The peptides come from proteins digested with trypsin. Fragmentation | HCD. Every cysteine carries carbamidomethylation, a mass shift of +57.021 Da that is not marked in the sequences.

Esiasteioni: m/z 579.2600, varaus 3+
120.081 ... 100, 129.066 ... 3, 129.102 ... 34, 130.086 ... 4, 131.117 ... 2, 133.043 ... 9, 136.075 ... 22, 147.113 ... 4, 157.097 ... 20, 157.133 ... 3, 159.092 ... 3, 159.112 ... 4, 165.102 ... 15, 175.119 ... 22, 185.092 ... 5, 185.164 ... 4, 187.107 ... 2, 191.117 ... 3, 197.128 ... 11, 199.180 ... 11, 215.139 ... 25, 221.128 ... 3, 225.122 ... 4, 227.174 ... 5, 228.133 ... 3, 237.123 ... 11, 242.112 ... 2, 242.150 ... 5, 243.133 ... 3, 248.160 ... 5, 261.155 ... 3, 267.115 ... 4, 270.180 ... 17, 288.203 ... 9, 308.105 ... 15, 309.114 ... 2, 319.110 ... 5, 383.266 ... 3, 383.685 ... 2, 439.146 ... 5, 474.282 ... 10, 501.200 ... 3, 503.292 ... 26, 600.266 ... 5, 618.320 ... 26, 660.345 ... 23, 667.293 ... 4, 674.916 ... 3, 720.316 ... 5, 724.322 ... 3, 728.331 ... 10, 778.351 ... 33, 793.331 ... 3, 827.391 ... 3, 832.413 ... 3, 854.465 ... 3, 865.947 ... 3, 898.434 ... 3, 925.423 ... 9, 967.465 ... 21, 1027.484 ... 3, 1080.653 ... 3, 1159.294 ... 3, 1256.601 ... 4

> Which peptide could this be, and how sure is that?
* FCMISATFCDSQLR [99%]

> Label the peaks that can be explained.
- 175.119: y1
- 288.203: y2
- 503.292: y4
- 618.320: y5
- 778.351: y6
- 925.423: y7
- 308.105: b2
- 439.146: b3
- 793.331: b7-H2O
- 120.081: F immonium
- 133.043: C(cam) immonium

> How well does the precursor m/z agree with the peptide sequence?
m/z calculated: 579.2582. Resulting error: +3.1 ppm.

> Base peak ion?
Identity of m/z 120.081: F immonium - the immonium ion of phenylalanine.